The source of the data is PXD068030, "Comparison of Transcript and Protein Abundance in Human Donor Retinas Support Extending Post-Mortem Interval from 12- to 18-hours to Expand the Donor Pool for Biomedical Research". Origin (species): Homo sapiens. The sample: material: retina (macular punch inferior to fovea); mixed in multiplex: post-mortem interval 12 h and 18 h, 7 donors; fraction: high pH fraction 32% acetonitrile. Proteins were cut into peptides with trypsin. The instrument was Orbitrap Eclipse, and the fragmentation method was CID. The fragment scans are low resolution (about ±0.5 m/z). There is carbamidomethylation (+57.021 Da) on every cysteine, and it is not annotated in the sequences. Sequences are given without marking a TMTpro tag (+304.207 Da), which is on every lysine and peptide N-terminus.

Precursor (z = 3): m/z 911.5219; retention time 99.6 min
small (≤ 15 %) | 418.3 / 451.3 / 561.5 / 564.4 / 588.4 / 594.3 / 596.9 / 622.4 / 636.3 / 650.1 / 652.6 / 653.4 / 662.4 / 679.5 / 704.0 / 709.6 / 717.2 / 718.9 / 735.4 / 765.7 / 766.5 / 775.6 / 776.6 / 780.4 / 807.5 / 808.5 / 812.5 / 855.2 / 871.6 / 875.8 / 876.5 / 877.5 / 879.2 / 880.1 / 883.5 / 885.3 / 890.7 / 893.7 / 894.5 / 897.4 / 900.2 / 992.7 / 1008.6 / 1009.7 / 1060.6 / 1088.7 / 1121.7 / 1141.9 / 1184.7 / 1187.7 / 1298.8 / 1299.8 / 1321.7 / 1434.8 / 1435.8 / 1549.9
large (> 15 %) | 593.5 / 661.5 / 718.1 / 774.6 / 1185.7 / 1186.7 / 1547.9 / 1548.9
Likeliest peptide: ISMSGNNLAEILPPALQDIK
Chance of being right: 0.99
Modifications: only the fixed ones; Calculated monoisotopic mass: 2731.5439 Da; Precursor error: -0.0 ppm; Matched intensity: 79%; Bond coverage: 15 of 19; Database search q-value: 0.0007; From protein: Nesprin-2 (SYNE2, Q8WXH0); Residues: 5414-5433; Species: Homo sapiens; Observed mass: 2731.544 Da; Order taken from the database: S2-M3, S4-G5, A15-L16
Ion assignments: y1 = 451.3, y2 = 564.4, y3 = 679.5, y4 = 807.5, y7 = 1088.7, y8 = 1185.7, y8²⁺ = 593.5, y9 = 1298.8, y9²⁺ = 650.1, b1 = 418.3, b3 = 636.3, b5 = 780.4, b7 = 1008.6, b8 = 1121.7, b8²⁺ = 561.5, b9²⁺ = 596.9, b10 = 1321.7, b10²⁺ = 661.5, b11 = 1434.8, b11²⁺ = 718.1, b12 = 1547.9, b12²⁺ = 774.6, b14²⁺ = 871.6, b6-H2O = 876.5, y4 isotope = 808.5, y8 isotope = 1186.7, y9 isotope = 1299.8, b11 isotope = 1435.8, b12 isotope = 1548.9